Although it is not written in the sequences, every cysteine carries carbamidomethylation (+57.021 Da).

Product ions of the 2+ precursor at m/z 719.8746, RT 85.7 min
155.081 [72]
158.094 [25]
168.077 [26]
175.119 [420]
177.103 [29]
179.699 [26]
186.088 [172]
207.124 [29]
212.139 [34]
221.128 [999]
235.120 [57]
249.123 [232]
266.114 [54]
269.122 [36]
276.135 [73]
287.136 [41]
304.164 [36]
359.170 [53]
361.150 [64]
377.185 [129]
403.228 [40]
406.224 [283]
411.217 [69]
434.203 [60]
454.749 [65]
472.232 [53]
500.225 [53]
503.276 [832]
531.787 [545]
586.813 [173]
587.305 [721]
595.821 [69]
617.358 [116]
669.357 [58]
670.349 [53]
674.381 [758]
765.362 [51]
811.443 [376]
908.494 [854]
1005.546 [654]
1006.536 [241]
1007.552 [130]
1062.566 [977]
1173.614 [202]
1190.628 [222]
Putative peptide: TFQGPPHGITVER (almost certain, 99%)
Molecular formula: C64H99N19O19 | Theoretical neutral mass: 1437.7365 Da | Error: -1.3 ppm | Matched intensity: 90% | Backbone bonds with an ion: 11 of 12 | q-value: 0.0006 | Neutral mass: 1437.735 Da | Order not fixed by the main ion series: I9-T10
Assigned peaks:
  155.081 internal GP
  158.094 y1-NH3+
  175.119 y1+
  186.088 internal QG
  207.124 internal PH-CO
  221.128 a2+
  235.120 internal PH
  249.123 b2+
  276.135 internal FQ
  287.136 y2-NH3+
  304.164 y2+
  359.170 b3-H2O+
  377.185 b3+
  403.228 y3+
  406.224 y7++
  434.203 b4+
  454.749 y8++
  503.276 y9++
  531.787 y10++
  586.813 y11-H2O++
  587.305 y11-NH3++
  595.821 y11++
  617.358 y5+
  669.357 y12++
  674.381 y6+
  765.362 b7+
  811.443 y7+
  908.494 y8+
  1005.546 y9+
  1062.566 y10+
  1190.628 y11+

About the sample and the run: Hand-picked colonies rinsed in filtered seawater, collected on 0.2 µm filters and flash frozen; SDS protein extraction, tube-gel trypsin digestion; 4 h C18 nanoLC gradient on a Q Exactive HF, MS1 m/z 380-1280, data-dependent acquisition. Sample details: organism: Trichodesmium; material: colonies of mixed morphology; setting: open ocean surface, subtropical Atlantic; extract: SDS protein extract, tryptic digest. Proteins were proteolysed with trypsin. The instrument was Q Exactive HF.